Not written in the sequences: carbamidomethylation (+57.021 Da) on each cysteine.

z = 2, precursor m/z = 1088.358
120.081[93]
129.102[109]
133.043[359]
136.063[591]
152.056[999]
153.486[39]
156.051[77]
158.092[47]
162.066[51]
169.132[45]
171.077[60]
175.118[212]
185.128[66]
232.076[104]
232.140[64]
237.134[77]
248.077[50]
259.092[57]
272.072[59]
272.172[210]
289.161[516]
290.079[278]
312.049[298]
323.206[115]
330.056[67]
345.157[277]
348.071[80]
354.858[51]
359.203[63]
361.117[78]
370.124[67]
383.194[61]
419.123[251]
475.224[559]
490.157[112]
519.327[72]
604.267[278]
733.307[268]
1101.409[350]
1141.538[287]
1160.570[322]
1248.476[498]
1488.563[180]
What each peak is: imm. F at 120.081 | imm. C(cam) at 133.043 | y1-NH3+ at 158.092 | y1+ at 175.118 | b2+ at 185.128 | y2+ at 232.140 | y3+ at 289.161 | b3+ at 345.157 | int. ACE at 361.117 | int. CEE at 419.123 | y5+ at 475.224 | int. ACEE at 490.157 | y6+ at 604.267 | y7+ at 733.307
Match: IACEEEFS(+79.97)DS(+79.97)DEEGEGGR
Posterior probability: 90%
Modified residues: phosphorylation on S8 and phosphorylation on S10
Molecular formula: C79H120N22O44P2S
Calculated mass: 2174.7025 Da
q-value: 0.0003
Source protein: Histone deacetylase 1 (Hdac1, O09106)
Measured neutral mass: 2174.701 Da

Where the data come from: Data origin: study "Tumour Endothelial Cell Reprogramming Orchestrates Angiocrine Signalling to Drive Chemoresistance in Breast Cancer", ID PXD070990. The sample was obtained from Mus musculus. Cells lysed in 8 M urea, reduced, alkylated, trypsin-bead digested, C18 desalted; phosphopeptides enriched with TiO2; label-free LC-MS/MS on Q Exactive, Mascot search, Pescal quantification. Digestion protease: trypsin. Instrument: Q Exactive.